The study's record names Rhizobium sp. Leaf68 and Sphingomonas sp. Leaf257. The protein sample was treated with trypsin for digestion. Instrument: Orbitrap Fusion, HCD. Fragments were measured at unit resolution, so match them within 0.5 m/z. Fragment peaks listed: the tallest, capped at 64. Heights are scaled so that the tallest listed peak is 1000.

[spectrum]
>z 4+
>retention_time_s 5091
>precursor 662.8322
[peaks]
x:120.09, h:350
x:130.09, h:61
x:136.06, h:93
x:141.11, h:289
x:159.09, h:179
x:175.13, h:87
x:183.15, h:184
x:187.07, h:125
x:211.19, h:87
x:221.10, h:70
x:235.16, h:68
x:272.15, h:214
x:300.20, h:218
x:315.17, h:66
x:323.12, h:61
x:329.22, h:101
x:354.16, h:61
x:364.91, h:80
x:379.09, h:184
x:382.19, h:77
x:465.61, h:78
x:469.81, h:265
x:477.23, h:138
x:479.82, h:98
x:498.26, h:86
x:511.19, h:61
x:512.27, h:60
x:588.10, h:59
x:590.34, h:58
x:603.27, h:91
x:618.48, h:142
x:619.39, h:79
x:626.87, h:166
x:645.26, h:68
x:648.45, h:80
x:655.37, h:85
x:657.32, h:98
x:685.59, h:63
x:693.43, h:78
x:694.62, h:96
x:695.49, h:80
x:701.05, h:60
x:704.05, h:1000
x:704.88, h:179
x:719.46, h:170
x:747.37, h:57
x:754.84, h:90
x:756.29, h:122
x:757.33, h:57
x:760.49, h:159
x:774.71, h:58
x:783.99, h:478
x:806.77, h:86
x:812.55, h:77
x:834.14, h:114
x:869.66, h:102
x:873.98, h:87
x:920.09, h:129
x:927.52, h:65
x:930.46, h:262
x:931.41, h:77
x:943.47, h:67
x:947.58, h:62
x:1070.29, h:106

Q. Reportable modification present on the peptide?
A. No, none to report.

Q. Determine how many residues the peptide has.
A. 24 residues in total.

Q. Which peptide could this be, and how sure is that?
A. LWPLGNETAFIPGHGQPSTFGHER
How sure: secure

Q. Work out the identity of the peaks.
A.
  120.09 immonium F
  159.09 immonium W
  175.13 y1
  221.10 y3++
  272.15 a2
  300.20 b2
  323.12 y5++
  469.81 y13+++
  498.26 y4
  626.87 y11++
  645.26 y5
  655.37 y12++
  704.05 y13++
  760.49 y14++
  783.99 y22+++
  834.14 y15++
  869.66 y16++
  920.09 y17++
  930.46 y8
  931.41 y8 iso1
  1070.29 y20++

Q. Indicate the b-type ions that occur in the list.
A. b2.

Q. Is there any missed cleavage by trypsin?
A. No.